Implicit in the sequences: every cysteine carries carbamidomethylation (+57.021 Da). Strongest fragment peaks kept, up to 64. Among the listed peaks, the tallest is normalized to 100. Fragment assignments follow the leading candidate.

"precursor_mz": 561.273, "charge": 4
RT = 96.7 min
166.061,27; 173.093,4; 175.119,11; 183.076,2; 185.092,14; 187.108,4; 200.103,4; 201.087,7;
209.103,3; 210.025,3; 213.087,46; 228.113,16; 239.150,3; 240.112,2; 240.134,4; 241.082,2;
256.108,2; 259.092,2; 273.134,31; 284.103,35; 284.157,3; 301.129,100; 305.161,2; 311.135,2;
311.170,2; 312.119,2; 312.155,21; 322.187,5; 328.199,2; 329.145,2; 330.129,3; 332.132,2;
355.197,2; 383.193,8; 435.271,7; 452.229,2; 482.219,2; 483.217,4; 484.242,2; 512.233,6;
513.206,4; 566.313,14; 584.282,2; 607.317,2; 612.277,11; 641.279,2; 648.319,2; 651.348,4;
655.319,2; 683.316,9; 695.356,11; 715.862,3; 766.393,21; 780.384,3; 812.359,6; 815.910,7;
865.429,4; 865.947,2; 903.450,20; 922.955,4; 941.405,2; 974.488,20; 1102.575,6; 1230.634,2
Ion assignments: internal AE-CO = 173.093, y1+ = 175.119, internal AE-H2O = 183.076, internal PD-CO = 185.092, internal AQ = 200.103, internal AE = 201.087, internal AH = 209.103, internal PD = 213.087, internal EE-H2O = 241.082, internal EE = 259.092, a2+ = 273.134, b2+ = 301.129, y2-NH3+ = 305.161, internal EAQ-H2O = 311.135, internal AEE-H2O = 312.119, internal PDV = 312.155, y2+ = 322.187, internal AQK = 328.199, internal EAQ = 329.145, internal AEE = 330.129, internal PDVA = 383.193, y3+ = 435.271, y7++ = 452.229, internal PDVAE = 512.233, b4+ = 513.206, y4+ = 566.313, a5+ = 584.282, y10-NH3++ = 607.317, b5+ = 612.277, internal PDVAEE = 641.279, y11++ = 651.348, a6+ = 655.319, b6+ = 683.316, y5+ = 695.356, y12++ = 715.862, y6+ = 766.393, y13++ = 780.384, b7+ = 812.359, y14++ = 815.910, y15++ = 865.429, y7+ = 903.450, y16++ = 922.955, b8+ = 941.405, y8+ = 974.488, y9+ = 1102.575, y10+ = 1230.634
Best candidate: YHPDVAEEAQKAHAEMLFR - confident
PTMs: none | Molecular formula: C99H148N28O30S | Calculated mass: 2241.0637 Da | Backbone bonds with an ion: 17 of 18 | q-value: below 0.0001 | Protein match: Dnaj-like protein (LtaPh_3011400, A0A640KMY6) | Precursor neutral mass: 2241.063 Da

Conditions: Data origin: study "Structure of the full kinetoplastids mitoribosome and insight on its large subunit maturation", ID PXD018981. The study's record names Leishmania tarentolae and Trypanosoma cruzi cruzi. Enzyme used for proteolysis: trypsin. Spectra were acquired by HCD fragmentation; the instrument was Q Exactive.